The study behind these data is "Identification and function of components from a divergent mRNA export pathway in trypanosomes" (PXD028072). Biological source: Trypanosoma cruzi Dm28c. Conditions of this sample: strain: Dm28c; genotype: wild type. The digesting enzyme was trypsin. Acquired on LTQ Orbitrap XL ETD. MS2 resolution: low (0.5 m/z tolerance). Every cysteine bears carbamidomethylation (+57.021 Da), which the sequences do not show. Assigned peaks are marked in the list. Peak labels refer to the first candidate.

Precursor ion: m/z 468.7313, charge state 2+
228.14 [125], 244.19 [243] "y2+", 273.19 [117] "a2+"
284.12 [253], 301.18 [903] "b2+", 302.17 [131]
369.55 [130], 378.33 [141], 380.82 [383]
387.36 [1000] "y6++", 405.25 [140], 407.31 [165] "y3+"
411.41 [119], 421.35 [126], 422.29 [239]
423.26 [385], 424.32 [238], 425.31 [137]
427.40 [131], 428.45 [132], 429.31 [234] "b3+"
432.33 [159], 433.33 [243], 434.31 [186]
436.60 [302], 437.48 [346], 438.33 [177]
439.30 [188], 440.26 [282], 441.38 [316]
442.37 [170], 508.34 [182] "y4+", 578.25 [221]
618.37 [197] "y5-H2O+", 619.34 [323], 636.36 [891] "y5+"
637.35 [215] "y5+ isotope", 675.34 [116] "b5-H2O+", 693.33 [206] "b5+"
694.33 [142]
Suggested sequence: YHQTYPK (very high, 99%)
Monoisotopic mass: 935.4501 Da
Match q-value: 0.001
Protein: Mitochondrial carrier protein (TCDM_08430, V5B7S6)
Species: Trypanosoma cruzi
Order not fixed by the main ion series: P6-K7